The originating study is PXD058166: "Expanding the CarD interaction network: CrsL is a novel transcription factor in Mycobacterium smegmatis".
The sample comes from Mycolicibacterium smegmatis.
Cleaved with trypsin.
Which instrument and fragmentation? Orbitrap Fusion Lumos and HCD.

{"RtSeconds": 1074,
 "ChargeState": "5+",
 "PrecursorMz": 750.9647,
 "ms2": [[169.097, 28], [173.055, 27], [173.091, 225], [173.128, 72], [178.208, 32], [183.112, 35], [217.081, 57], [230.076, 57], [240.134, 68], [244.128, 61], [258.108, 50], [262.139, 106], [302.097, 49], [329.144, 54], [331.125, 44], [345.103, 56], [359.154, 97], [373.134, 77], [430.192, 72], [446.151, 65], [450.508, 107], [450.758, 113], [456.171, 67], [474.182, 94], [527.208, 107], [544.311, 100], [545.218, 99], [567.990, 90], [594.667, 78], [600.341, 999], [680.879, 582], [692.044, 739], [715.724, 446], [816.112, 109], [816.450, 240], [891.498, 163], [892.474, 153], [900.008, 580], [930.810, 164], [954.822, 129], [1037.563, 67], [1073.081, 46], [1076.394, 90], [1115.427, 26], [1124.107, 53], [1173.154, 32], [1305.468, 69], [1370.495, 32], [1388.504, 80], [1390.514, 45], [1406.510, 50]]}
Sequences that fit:
* TAADDASEEADGGDTVTASSTPAAAKPAPGARPARPSGAR (90%)
Theoretical neutral mass: 3749.7841 Da
Matched intensity: 85%
Protein: Protein-export membrane protein SecF (secF, I7G111)
Location: 380-419
Measured neutral mass: 3749.787 Da
Order taken from the database: T1-A2, S7-A10, G12-D14, V16-T17, S19-T21, A24-K26, P27-R40
Identified fragments:
169.097,internal-PA
173.055,internal-DG
173.091,b(2)
217.081,internal-SE
230.076,internal-DGG
240.134,internal-PAA
244.128,b(3)
258.108,internal-AAD
302.097,internal-ADD
331.125,internal-GGDT
345.103,internal-DGGD
359.154,b(4)
373.134,internal-AADD
456.171,b(5)-H2O
474.182,b(5)
527.208,b(6)-H2O
544.311,y(17)+++
545.218,b(6)
567.990,y(18)+++
600.341,y(19)+++
680.879,y(14)++
692.044,y(22)+++
715.724,y(23)+++
816.112,y(26)+++
816.450,y(26)+++ iso1
891.498,y(19)-NH3++
892.474,y(29)+++
900.008,y(19)++
930.810,y(30)+++
1037.563,y(22)++
1073.081,y(23)++
1076.394,b(11)
1305.468,b(14)
1388.504,b(15)-H2O
1406.510,b(15)